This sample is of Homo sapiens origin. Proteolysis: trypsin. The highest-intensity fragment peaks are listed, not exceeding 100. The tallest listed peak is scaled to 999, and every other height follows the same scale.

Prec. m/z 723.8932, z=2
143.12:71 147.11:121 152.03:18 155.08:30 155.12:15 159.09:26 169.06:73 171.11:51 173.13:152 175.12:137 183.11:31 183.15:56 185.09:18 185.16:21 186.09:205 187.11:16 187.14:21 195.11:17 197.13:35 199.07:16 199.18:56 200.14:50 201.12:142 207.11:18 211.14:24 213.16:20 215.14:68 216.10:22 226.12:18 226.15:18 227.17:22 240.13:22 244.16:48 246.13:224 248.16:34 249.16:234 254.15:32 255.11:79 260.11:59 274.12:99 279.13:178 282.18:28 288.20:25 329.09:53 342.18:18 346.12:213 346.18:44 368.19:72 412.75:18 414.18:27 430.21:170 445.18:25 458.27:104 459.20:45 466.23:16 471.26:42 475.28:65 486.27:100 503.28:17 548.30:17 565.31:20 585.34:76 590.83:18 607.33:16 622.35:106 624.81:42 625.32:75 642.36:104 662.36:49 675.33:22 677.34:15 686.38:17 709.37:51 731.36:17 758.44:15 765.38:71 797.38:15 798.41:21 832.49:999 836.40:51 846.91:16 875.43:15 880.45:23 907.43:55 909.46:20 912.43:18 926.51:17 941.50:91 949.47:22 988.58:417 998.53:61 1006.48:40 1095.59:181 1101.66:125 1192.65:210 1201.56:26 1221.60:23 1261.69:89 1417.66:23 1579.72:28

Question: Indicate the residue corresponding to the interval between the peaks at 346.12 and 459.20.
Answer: Gap: 113.08 | Match: leucine or isoleucine (L/I) | Residue mass: 113.08

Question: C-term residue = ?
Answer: Residue: lysine (K).

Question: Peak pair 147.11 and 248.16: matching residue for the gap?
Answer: The spacing of 101.05 matches threonine (T), whose residue mass is 101.05.

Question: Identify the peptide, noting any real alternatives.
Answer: GQC(+57.02)IK(+27.99)PLFGAVTK
Est. probability: 0.90
Other contenders: -

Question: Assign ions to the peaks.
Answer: {"147.11": "y1+", "169.06": "b2-NH3+", "186.09": "b2+", "248.16": "y2+", "329.09": "b3-NH3+", "346.12": "b3+", "430.21": "internal C(+57.02)IK(+27.99)", "459.20": "b4+", "475.28": "y5+", "486.27": "internal PLFGA", "585.34": "internal PLFGAV", "622.35": "y6+", "686.38": "y12-H2O++", "832.49": "y8+", "988.58": "y9+", "1101.66": "y10+", "1261.69": "y11+"}